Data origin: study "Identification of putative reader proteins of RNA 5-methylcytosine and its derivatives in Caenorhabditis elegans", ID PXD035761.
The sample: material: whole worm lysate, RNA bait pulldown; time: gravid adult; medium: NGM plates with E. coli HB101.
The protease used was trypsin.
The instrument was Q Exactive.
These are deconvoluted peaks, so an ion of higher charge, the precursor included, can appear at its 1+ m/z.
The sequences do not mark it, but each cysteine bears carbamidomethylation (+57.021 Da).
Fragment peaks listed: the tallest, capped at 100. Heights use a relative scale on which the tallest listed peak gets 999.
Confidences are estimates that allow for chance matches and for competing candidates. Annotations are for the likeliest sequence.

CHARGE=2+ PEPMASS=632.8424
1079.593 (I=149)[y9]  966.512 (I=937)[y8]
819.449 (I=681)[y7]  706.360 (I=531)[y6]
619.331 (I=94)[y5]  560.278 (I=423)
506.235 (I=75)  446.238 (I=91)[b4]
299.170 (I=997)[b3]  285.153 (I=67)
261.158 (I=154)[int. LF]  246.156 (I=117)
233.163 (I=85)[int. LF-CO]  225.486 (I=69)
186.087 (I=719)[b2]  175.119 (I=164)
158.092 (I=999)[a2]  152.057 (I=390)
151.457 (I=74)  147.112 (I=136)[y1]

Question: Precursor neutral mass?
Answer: Neutral mass: 1263.670 Da; formula: (m/z − 1.00728) × 2.

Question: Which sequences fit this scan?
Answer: NALFLSLETEK [0.99]

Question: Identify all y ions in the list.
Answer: y1, y5, y6, y7, y8 and y9.

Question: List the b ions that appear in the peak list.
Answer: b2, b3 and b4.